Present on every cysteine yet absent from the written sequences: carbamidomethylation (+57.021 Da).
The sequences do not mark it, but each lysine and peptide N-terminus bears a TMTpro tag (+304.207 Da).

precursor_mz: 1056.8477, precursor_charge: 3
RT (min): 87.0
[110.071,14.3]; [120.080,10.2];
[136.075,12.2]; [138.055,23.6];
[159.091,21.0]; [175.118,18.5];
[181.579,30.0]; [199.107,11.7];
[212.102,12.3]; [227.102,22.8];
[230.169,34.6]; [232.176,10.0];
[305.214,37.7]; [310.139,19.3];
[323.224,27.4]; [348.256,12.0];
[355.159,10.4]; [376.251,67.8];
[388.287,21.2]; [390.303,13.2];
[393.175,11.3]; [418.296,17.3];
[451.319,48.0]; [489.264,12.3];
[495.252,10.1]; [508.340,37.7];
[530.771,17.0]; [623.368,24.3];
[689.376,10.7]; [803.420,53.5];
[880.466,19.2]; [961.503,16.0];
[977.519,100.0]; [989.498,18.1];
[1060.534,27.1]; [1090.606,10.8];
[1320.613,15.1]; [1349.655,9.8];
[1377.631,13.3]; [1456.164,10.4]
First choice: APSENWAMEGGTDPETTLPGAEDGK
Confidence: 99%
Next best: -
Mods: only the fixed ones | Calculated monoisotopic mass: 3167.5214 Da | Cleavages seen: 13 of 24 | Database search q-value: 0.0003 | Protein: DNA (cytosine-5)-methyltransferase 1 (Dnmt1, P13864) | Precursor neutral mass: 3167.521 Da | Residues whose order the peaks leave open: P2-E4, M8-E9, G11-T17, G20-E22
Ion assignments: 977.519 [y(7)+] | 376.251 [b(1)+] | 803.420 [b(5)+] | 451.319 [y(1)+] | 305.214 [cleaved tag] | 508.340 [y(2)+] | 1060.534 [b(7)+] | 623.368 [y(3)+] | 227.102 [internal PE] | 159.091 [immonium W] | 880.466 [y(6)+] | 989.498 [b(6)+] | 961.503 [a(6)+] | 1320.613 [b(9)+] | 1377.631 [b(10)+] | 489.264 [y(7)++] | 348.256 [a(1)+] | 199.107 [internal PE-CO] | 1090.606 [y(8)+] | 689.376 [b(4)+] | 355.159 [internal PGAE]

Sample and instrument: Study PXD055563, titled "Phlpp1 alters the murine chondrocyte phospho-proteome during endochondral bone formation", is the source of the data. Origin (species): Mus musculus. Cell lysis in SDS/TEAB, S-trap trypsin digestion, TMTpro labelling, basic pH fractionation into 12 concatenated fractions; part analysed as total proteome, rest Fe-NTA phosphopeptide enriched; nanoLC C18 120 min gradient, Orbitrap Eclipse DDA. The digest was prepared with trypsin.